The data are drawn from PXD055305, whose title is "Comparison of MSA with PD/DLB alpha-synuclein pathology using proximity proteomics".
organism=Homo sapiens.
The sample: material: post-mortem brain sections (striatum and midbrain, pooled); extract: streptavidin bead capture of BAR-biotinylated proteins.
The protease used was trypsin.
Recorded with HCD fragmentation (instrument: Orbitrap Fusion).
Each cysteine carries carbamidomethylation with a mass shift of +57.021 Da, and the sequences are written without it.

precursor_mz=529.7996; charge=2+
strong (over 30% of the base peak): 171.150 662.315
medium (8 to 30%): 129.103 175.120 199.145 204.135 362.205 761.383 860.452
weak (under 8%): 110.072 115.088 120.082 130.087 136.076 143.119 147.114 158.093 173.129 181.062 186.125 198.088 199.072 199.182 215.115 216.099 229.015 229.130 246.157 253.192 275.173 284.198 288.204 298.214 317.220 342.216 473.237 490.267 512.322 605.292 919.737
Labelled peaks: 171.150 a2, 662.315 y7, 199.145 b2, 761.383 y8, 860.452 y9, 129.103 y1-H2O, 362.205 y4, 204.135 y2, 130.087 y1-NH3, 275.173 y3, 147.114 y1, 298.214 b3, 490.267 y5, 473.237 y5-NH3, 186.125 y2-H2O, 605.292 y6, 216.099 int. QS, 198.088 int. QS-H2O
Rank 1: VVVVGDQSAGK
Confidence: 0.99
Other possibilities: -
PTMs: none | Formula: C45H79N13O16 | Mass error: +7.4 ppm | Intensity explained: 73% | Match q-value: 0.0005 | Order not fixed by the main ion series: none